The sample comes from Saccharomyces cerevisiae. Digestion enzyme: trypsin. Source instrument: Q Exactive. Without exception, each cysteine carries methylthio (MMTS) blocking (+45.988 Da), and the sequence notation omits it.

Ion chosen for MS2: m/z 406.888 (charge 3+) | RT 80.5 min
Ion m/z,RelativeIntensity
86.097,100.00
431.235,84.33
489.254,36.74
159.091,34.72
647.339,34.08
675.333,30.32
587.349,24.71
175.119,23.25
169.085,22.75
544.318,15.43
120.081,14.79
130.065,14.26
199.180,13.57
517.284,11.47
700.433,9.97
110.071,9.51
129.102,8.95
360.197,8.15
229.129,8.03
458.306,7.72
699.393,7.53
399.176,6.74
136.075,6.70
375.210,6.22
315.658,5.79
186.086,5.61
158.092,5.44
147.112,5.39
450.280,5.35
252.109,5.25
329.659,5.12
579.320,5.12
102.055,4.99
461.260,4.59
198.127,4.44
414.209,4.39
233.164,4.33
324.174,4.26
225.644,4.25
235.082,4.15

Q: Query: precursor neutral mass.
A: 1217.642 Da = 3 × (m/z − 1.00728).

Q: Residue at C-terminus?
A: It is arginine (R).

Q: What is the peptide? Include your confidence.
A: RFANWIANAR
Estimated probability: 99%

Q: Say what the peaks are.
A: 86.097 Imm-L/I, 120.081 Imm-F, 158.092 y1-NH3+, 159.091 Imm-W, 175.119 y1+, 186.086 int. AN, 229.129 y2-NH3+, 329.659 b5-NH3++, 360.197 y3+, 375.210 b3+, 414.209 y4-NH3+, 431.235 y4+, 461.260 a4+, 489.254 b4+, 544.318 y5+, 647.339 a5+, 675.333 b5+

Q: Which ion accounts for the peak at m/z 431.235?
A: m/z 431.235 corresponds to y4+, i.e. the last 4 residues (ANAR), charge 1+.

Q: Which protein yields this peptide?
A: Isoleucine--tRNA ligase, cytoplasmic (ILS1, P09436), residues 445 to 454.

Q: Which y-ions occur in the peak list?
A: y1, y3, y4 and y5.